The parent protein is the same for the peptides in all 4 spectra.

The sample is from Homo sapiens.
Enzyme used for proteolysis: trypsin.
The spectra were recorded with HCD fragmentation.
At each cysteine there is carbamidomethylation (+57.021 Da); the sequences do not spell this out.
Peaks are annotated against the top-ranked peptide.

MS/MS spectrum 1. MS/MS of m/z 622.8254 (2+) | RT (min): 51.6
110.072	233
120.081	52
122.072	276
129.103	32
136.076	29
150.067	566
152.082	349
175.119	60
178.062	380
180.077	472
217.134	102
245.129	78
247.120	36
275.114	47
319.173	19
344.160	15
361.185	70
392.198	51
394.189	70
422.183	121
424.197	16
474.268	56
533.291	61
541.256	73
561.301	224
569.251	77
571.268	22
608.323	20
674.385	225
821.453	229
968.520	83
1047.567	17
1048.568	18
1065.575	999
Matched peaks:
175.119  y1
361.185  y3
474.268  y4
561.301  y5
674.385  y6
821.453  y7
968.520  y8
1065.575  y9
533.291  y9++
180.077  b1
424.197  b3
571.268  b4
344.160  y3-NH3
1047.567  y9-H2O
152.082  a1
217.134  int(PF-CO)
245.129  int(PF)
392.198  int(PFF)
110.072  immonium H
120.081  immonium F
1048.568  y9-H2O isotope
Peptide candidates:
1) [+42.0106]-HPFFLSLGER | 99%

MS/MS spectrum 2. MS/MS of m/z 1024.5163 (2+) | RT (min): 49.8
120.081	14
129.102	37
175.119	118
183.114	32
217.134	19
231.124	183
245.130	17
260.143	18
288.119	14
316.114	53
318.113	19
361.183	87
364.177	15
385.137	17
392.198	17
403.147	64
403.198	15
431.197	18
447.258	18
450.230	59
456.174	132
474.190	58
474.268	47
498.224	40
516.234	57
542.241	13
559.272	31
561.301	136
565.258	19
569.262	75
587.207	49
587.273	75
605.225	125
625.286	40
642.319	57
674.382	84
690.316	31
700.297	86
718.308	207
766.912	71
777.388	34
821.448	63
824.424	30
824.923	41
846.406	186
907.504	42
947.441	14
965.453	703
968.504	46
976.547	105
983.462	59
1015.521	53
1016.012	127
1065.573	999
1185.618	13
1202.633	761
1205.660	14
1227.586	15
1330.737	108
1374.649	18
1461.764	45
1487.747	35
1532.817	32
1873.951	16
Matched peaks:
175.119  y1
361.183  y3
474.268  y4
561.301  y5
674.382  y6
821.448  y7
968.504  y8
1065.573  y9
1202.633  y10
1330.737  y11
1461.764  y12
1532.817  y13
766.912  y13++
824.424  y14++
516.234  b5
587.273  b6
718.308  b7
846.406  b8
983.462  b9
1227.586  b11
1374.649  b12
1487.747  b13
1873.951  b17
1185.618  y10-NH3
183.114  b2-H2O
498.224  b5-H2O
569.262  b6-H2O
700.297  b7-H2O
965.453  b9-H2O
559.272  a6
690.316  a7
1015.521  prec-H2O++
1016.012  prec-NH3++
217.134  int(PF-CO)
245.130  int(PF)
260.143  int(MK)
288.119  int(SAE)
316.114  int(AED)
318.113  int(DAM)
392.198  int(PFF)
403.147  int(SAED)
120.081  immonium F
824.923  y14++ isotope
Peptide candidates:
1) ISAEDAMKHPFFLSLGER | 99%

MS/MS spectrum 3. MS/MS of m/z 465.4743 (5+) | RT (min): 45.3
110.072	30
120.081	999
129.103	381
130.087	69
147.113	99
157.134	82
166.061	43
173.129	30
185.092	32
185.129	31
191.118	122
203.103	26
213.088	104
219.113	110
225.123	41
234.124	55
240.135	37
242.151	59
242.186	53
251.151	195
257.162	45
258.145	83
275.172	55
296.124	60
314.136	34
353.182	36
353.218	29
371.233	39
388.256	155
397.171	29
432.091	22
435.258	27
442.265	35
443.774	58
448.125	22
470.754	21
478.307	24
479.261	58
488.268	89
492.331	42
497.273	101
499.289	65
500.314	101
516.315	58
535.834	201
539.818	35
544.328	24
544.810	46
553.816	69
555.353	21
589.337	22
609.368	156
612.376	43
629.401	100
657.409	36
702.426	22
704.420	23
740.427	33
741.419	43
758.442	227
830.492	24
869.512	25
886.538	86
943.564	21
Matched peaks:
147.113  y1
275.172  y2
388.256  y3
516.315  y4
629.401  y5
758.442  y6
886.538  y7
443.774  y7++
500.314  y8++
535.834  y9++
609.368  y10++
251.151  b2
492.331  b4
497.273  b9++
553.816  b10++
129.103  y1-H2O
130.087  y1-NH3
257.162  y2-H2O
258.145  y2-NH3
371.233  y3-NH3
499.289  y4-NH3
612.376  y5-NH3
740.427  y6-H2O
741.419  y6-NH3
869.512  y7-NH3
435.258  y7-NH3++
488.268  b9-H2O++
544.810  b10-H2O++
157.134  int(AL-CO)
185.092  int(PD-CO)
185.129  int(AL)
191.118  int(FA-CO)
203.103  int(TT)
213.088  int(PD)
219.113  int(FA)
242.151  int(IQ)
242.186  int(KL)
296.124  int(PDT-H2O)
314.136  int(PDT)
442.265  int(ALKE)
110.072  immonium H
120.081  immonium F
Peptide candidates:
1) IHKLPDTTSIFALKEIQLQK | 99%

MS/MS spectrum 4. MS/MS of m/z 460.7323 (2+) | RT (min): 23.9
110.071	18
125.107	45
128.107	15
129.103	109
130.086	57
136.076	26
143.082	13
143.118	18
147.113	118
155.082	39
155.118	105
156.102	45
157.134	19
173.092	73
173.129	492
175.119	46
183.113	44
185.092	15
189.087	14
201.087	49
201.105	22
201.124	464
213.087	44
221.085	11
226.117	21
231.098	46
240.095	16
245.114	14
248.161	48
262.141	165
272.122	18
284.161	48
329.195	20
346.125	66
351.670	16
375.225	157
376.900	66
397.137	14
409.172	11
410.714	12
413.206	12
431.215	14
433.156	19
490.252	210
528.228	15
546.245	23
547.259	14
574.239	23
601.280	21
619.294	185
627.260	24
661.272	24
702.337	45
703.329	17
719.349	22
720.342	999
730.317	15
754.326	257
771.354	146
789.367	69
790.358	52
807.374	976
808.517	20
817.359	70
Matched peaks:
147.113  y1
262.141  y2
375.225  y3
490.252  y4
619.294  y5
720.342  y6
807.374  y7
201.124  b2
431.215  b4
546.245  b5
129.103  y1-H2O
130.086  y1-NH3
245.114  y2-NH3
601.280  y5-H2O
702.337  y6-H2O
351.670  y6-H2O++
789.367  y7-H2O
183.113  b2-H2O
284.161  b3-H2O
413.206  b4-H2O
528.228  b5-H2O
173.129  a2
189.087  int(ST)
213.087  int(TE-H2O)
231.098  int(TE)
346.125  int(TED)
433.156  int(STED)
Peptide candidates:
1) ISTEDIN[+0.9840]K | 99%

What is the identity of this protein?
Cyclin-dependent kinase 16 (CDK16, Q00536).

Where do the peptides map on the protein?
ISTEDINK (109-116), ISAEDAMKHPFFLSLGER (435-452), HPFFLSLGER (443-452), IHKLPDTTSIFALKEIQLQK (453-472).

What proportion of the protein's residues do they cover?
Coverage = 46/496 residues = 9%.